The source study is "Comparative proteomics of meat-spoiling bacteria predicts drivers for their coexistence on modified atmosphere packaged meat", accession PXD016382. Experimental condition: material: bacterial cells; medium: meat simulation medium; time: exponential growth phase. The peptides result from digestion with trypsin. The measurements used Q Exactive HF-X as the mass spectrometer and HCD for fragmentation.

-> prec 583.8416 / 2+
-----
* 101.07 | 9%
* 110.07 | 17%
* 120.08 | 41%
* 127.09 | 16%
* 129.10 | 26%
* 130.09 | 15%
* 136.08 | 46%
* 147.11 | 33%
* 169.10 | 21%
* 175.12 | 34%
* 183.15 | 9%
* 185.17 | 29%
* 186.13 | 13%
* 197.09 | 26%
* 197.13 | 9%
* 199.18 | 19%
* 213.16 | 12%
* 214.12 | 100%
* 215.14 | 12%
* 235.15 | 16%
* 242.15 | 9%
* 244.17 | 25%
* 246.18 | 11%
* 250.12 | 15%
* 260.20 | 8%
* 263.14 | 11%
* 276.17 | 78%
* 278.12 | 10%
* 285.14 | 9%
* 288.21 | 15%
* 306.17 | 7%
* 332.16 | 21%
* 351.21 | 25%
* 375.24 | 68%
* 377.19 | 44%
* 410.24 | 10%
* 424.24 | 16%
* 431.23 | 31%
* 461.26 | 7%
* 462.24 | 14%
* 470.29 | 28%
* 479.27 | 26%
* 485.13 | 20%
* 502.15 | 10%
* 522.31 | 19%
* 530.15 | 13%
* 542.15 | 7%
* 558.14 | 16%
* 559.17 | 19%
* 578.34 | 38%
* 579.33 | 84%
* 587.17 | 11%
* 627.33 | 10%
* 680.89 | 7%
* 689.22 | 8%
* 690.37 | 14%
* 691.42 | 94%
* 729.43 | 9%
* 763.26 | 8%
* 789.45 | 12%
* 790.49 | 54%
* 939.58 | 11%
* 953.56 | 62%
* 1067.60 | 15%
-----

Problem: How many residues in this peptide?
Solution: The peptide has 10 residues.

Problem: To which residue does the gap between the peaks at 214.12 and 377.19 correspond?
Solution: The gap is 163.07, which matches tyrosine (Y), residue mass 163.06.

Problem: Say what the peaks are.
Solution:
101.07 immonium Q
120.08 immonium F
129.10 y1-H2O
130.09 y1-NH3
136.08 immonium Y
147.11 y1
185.17 VL-CO internal
186.13 a2
197.09 b2-NH3
213.16 VL internal
214.12 b2
235.15 YV-CO internal
250.12 NY-CO internal
263.14 YV internal
278.12 NY internal
351.21 y3
377.19 b3
461.26 y4-H2O
462.24 y4-NH3
479.27 y4
578.34 y5
691.42 y6
790.49 y7
953.56 y8
1067.60 y9

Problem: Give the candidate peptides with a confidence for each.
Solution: VNYVLVQGFK, 99%

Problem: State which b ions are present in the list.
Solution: b2 and b3.